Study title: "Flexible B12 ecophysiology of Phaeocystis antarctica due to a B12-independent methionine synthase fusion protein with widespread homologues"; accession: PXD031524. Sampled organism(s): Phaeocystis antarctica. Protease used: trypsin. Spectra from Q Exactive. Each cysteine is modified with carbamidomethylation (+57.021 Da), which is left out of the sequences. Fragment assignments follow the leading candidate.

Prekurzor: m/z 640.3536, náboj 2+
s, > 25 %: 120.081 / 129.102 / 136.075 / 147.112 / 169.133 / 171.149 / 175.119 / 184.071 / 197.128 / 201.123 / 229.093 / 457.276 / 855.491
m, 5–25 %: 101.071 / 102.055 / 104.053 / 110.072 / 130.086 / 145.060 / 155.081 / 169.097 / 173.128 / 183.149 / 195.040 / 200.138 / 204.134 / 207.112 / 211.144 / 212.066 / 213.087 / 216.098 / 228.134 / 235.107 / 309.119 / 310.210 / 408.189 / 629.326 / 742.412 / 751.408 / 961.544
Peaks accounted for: 147.112 y1 +K, 204.134 y2 +G, 457.276 y5 +PGV, 629.326 y7 +GD, 742.412 y8 +L, 855.491 y9 +L, 229.093 b2 +NN, 129.102 y1-18, 130.086 y1-17, 212.066 b2-17, 309.119 b3-17, 408.189 b4-17, 310.210 int(PVL)
Best match: NNPVLLGDPGVGK
Estimated confidence: 99%
Mods: none
Cleavages seen: 7 of 12
Protein's organism: Phaeocystis antarctica